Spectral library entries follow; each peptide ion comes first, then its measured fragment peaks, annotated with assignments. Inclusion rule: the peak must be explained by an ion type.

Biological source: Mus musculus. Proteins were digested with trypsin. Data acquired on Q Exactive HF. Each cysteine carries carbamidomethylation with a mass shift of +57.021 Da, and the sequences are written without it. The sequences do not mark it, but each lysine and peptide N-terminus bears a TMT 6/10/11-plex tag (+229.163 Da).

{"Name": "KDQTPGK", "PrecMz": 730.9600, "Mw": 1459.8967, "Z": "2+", "peak_list": [[230.170, 100, "cleaved tag"], [530.351, 33, "y(3)"], [376.276, 30, "y(1)"], [702.457, 27, "b(2)"], [931.563, 13, "b(4)"], [587.428, 12, "b(1)"], [830.517, 10, "b(3)"], [903.568, 9, "a(4)"], [759.460, 8, "y(5)"], [631.400, 7, "y(4)"], [874.480, 6, "y(6)"], [559.434, 4, "a(1)"], [742.432, 4, "y(5)-NH3"], [433.297, 4, "y(2)"], [802.521, 3, "a(3)"], [721.951, 2, "prec-H2O++"]]}
Confidence: almost certain, 99%

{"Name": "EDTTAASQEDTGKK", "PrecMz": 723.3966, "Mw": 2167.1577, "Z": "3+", "peak_list": [[230.170, 100, "cleaved tag"], [474.240, 59, "b(2)"], [446.306, 44, "y(4)++"], [747.373, 32, "b(5)"], [676.335, 24, "b(4)"], [818.411, 23, "b(6)"], [376.276, 23, "y(1)"], [359.214, 20, "b(1)"], [575.289, 16, "b(3)"], [331.218, 14, "a(1)"], [891.602, 14, "y(4)"], [1277.569, 11, "b(10)"], [790.557, 11, "y(3)"], [905.437, 9, "b(7)"], [658.325, 8, "b(4)-H2O"], [1350.764, 8, "y(8)"], [503.820, 8, "y(5)++"], [719.380, 8, "a(5)"], [1006.631, 8, "y(5)"], [1135.674, 8, "y(6)"], [729.364, 6, "b(5)-H2O"], [717.390, 6, "prec-H2O+++"], [887.433, 6, "b(7)-H2O"], [675.886, 6, "y(8)++"], [648.344, 6, "a(4)"], [395.782, 6, "y(3)++"], [848.478, 5, "y(12)++ isotope"], [101.072, 5, "Imm-Q"], [896.952, 5, "b(13)++"], [568.341, 5, "y(6)++"], [547.294, 4, "a(3)"], [847.971, 4, "y(12)++"], [797.446, 4, "y(11)++"], [1033.498, 4, "b(8)"], [1162.539, 4, "b(9)"], [746.922, 4, "y(10)++"]]}
Confidence: almost certain, 99%

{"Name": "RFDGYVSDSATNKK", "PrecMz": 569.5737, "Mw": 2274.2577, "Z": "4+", "peak_list": [[230.171, 100, "cleaved tag"], [376.276, 51, "y(1)"], [324.687, 46, "b(3)++"], [136.076, 33, "Imm-Y"], [585.293, 21, "b(8)++"], [688.363, 20, "b(4)-NH3"], [553.852, 14, "y(6)++"], [353.198, 13, "b(4)++"], [654.881, 12, "y(8)++"], [851.428, 11, "b(5)-NH3"], [434.731, 11, "b(5)++"], [840.458, 11, "a(5)"], [648.368, 10, "b(3)"], [868.453, 9, "b(5)"], [120.081, 9, "Imm-F"], [631.340, 9, "b(3)-NH3"], [193.640, 7, "b(1)++"], [705.388, 6, "b(4)"], [1169.583, 6, "b(8)"], [611.366, 5, "y(7)++"], [474.817, 5, "y(4)++"], [628.810, 5, "b(9)++"], [510.336, 4, "y(5)++"], [619.804, 4, "b(9)-H2O++"]]}
Confidence: almost certain, 99%

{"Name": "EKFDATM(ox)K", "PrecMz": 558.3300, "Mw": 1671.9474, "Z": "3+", "peak_list": [[230.171, 100, "cleaved tag"], [489.787, 54, "b(4)++"], [376.276, 30, "y(1)"], [536.991, 27, "prec-CH4SO+++"], [631.399, 25, "y(4)-CH4SO"], [359.213, 23, "b(1)"], [459.313, 13, "y(2)-CH4SO"], [331.218, 13, "a(1)"], [120.081, 10, "Imm-F"], [560.360, 9, "y(3)-CH4SO"], [978.569, 8, "b(4)"], [893.492, 8, "y(6)-CH4SO"], [746.426, 7, "y(5)-CH4SO"], [358.739, 7, "b(2)++"], [525.305, 5, "b(5)++"], [575.831, 4, "b(6)++"]]}
Confidence: highly likely, 90%

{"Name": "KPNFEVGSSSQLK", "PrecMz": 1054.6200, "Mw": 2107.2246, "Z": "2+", "peak_list": [[230.171, 100, "cleaved tag"], [587.429, 61, "b(1)"], [376.276, 30, "y(1)"], [559.434, 30, "a(1)"], [1521.815, 20, "y(12)"], [935.538, 16, "y(7)"], [489.361, 13, "y(2)"], [1074.637, 11, "b(5)"], [1034.605, 9, "y(8)"], [704.451, 7, "y(4)"], [791.483, 6, "y(5)"], [798.526, 5, "b(3)"], [617.420, 5, "y(3)"], [212.104, 4, "internal PN"], [1173.707, 4, "b(6)"], [488.215, 4, "internal PNFE"], [1163.647, 4, "y(9)"], [878.516, 4, "y(6)"], [1046.642, 3, "a(5)"], [1504.797, 3, "y(12)-NH3"], [359.172, 3, "internal PNF"], [587.281, 2, "internal PNFEV"], [600.390, 2, "y(3)-NH3"], [359.249, 2, "y(1)-NH3"], [615.865, 2, "b(7)++"]]}
Confidence: almost certain, 99%